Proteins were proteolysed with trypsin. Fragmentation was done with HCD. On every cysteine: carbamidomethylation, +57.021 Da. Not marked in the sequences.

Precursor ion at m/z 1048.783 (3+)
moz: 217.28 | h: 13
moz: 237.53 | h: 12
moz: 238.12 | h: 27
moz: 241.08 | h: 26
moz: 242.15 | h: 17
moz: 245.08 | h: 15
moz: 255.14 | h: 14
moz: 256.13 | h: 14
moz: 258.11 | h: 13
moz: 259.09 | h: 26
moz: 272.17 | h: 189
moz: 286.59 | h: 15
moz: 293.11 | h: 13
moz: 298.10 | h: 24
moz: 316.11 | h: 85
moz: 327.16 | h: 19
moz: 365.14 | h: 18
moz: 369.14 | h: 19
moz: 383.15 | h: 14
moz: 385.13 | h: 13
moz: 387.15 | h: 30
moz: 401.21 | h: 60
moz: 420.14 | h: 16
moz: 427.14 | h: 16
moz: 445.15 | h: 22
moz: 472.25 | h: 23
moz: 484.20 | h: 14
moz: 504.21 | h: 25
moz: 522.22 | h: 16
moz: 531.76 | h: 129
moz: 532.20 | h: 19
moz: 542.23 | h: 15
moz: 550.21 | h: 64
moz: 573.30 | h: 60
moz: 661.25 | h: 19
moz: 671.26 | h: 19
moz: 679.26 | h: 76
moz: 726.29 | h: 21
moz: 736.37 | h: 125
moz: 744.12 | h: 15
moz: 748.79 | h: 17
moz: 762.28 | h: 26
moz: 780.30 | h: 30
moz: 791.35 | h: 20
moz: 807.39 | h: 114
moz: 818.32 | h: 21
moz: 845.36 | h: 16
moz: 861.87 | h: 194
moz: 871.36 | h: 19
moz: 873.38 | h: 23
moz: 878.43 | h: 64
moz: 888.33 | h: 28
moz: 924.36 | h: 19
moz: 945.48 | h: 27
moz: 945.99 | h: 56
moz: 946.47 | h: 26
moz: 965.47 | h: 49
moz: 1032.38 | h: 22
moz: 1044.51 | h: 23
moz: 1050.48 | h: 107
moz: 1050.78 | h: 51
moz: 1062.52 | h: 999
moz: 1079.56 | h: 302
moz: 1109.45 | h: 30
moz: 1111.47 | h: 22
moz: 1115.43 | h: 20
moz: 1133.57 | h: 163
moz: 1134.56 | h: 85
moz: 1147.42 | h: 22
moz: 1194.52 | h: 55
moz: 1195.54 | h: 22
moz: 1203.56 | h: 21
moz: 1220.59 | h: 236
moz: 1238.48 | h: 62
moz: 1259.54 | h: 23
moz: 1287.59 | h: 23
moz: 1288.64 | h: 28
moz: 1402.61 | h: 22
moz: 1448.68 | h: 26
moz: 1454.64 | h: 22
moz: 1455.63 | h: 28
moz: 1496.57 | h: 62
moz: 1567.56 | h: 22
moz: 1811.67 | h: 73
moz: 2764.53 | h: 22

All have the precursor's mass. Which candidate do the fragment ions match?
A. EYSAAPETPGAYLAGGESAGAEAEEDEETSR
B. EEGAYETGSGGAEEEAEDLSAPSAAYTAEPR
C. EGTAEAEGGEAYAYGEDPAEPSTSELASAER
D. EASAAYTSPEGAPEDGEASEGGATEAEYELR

Final answer: B, EEGAYETGSGGAEEEAEDLSAPSAAYTAEPR.

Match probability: 0.99
Peak identities: y10 (1062.52), y12 (1220.59), y2 (272.17), y11 (1133.57), y10++ (531.76), y6 (736.37), y7 (807.39), b3 (316.11), b6 (679.26), b18 (1811.67), b5 (550.21), y8 (878.43), b15 (1496.57), b13 (1238.48), y5 (573.30), y3 (401.21), y9 (965.47), b12 (1109.45), b4 (387.15), b7 (780.30), int(SAP-H2O) (238.12), b7-H2O (762.28), y14 (1448.68), b2-H2O (241.08), b2 (259.09), b3-H2O (298.10), y4 (472.25), y10-H2O (1044.51), int(EAED) (445.15), y12-NH3 (1203.56), int(APSA) (327.16), b5-H2O (532.20), b6-H2O (661.25), b4-H2O (369.14), b9 (924.36), a5 (522.22), int(ED) (245.08), int(SAP) (256.13), y2-NH3 (255.14), int(YE) (293.11), int(EGA) (258.11)